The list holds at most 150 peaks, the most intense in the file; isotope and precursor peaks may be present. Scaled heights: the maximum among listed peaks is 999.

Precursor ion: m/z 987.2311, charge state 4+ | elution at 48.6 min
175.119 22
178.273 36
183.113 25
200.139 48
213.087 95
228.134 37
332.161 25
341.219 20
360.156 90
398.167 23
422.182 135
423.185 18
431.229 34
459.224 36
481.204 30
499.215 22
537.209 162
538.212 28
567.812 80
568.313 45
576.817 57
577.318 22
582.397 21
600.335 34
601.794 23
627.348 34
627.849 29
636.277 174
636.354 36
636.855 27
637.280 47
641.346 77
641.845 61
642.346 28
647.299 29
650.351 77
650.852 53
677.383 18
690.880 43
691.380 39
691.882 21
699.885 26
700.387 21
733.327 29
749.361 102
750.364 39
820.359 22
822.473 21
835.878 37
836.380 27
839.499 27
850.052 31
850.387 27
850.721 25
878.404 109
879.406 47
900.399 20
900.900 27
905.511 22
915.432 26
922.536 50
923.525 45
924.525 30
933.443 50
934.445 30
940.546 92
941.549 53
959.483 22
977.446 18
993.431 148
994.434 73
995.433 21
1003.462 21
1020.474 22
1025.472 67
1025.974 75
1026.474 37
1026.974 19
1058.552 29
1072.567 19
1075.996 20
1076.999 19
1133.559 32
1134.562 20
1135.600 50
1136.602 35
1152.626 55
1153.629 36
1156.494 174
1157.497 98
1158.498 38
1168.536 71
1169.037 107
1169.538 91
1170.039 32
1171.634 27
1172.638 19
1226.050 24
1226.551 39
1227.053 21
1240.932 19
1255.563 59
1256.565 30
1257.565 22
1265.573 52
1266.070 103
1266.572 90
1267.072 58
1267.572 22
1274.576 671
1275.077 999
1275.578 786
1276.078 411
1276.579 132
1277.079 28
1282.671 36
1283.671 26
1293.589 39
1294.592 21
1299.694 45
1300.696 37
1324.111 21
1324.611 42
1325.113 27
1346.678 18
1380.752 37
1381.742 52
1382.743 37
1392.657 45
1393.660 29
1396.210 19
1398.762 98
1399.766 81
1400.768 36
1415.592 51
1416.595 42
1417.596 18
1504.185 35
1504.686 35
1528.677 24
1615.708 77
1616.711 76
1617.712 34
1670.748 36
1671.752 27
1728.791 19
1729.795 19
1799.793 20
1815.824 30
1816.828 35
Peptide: QVIKLQETPDFVPDGQTPHSISLC[Carbamidomethyl]VYDELVDSC[Carbamidomethyl]R
Confidence in the match: very high, 99%
Modifications: carbamidomethylation on C24 and carbamidomethylation on C33
Calculated mass: 3944.8925 Da
Precursor error: +0.7 ppm
Matched intensity: 85%
Bond coverage: 26 of 33
Neutral mass: 3944.895 Da
Fragment annotation: 175.119: y1; 200.139: a2; 213.087: int. PD; 228.134: b2; 341.219: b3; 360.156: int. PDF; 398.167: int. PDGQ; 422.182: y3; 423.185: y3 M+1; 459.224: int. PDFV; 499.215: int. PDGQT; 537.209: y4; 538.212: y4 M+1; 567.812: b10-H2O++; 568.313: b10-H2O++ M+1; 576.817: b10++; 577.318: b10++ M+1; 582.397: b5; 636.277: y5; 637.280: y5 M+1; 641.346: b11-H2O++; 641.845: b11-H2O++ M+1; 642.346: b11-H2O++ M+2; 650.351: b11++; 650.852: b11++ M+1; 690.880: b12-H2O++; 691.380: b12-H2O++ M+1; 691.882: b12-H2O++ M+2; 699.885: b12++; 700.387: b12++ M+1; 749.361: y6; 750.364: y6 M+1; 822.473: b7-NH3; 839.499: b7; 850.052: y22+++; 850.387: y22+++ M+1; 850.721: y22+++ M+2; 878.404: y7; 879.406: y7 M+1; 922.536: b8-H2O; 923.525: b8-NH3; 924.525: b8-NH3 M+1; 940.546: b8; 941.549: b8 M+1; 993.431: y8; 994.434: y8 M+1; 995.433: y8 M+2; 1025.472: y17++; 1025.974: y17++ M+1; 1026.474: y17++ M+2; 1026.974: y17++ M+3; 1075.996: y18++; 1135.600: b10-NH3; 1136.602: b10-NH3 M+1; 1152.626: b10; 1153.629: b10 M+1; 1156.494: y9; 1157.497: y9 M+1; 1158.498: y9 M+2; 1168.536: y20++; 1169.037: y20++ M+1; 1169.538: y20++ M+2; 1170.039: y20++ M+3; 1226.050: y21++; 1226.551: y21++ M+1; 1227.053: y21++ M+2; 1255.563: y10; 1256.565: y10 M+1; 1257.565: y10 M+2; 1265.573: y22-H2O++; 1266.070: y22-NH3++; 1266.572: y22-NH3++ M+1; 1267.072: y22-NH3++ M+2; 1267.572: y22-NH3++ M+3; 1274.576: y22++; 1275.077: y22++ M+1; 1275.578: y22++ M+2; 1276.078: y22++ M+3; 1282.671: b11-NH3; 1283.671: b11-NH3 M+1; 1299.694: b11; 1300.696: b11 M+1; 1324.111: y23++; 1324.611: y23++ M+1; 1325.113: y23++ M+2; 1380.752: b12-H2O; 1381.742: b12-NH3; 1382.743: b12-NH3 M+1; 1398.762: b12; 1399.766: b12 M+1; 1400.768: b12 M+2; 1415.592: y11; 1416.595: y11 M+1; 1417.596: y11 M+2; 1528.677: y12; 1615.708: y13; 1616.711: y13 M+1; 1617.712: y13 M+2; 1728.791: y14; 1729.795: y14 M+1; 1815.824: y15; 1816.828: y15 M+1

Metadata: Organism: Saccharomyces cerevisiae. enzyme=trypsin. Acquisition instrument: Orbitrap Fusion Lumos.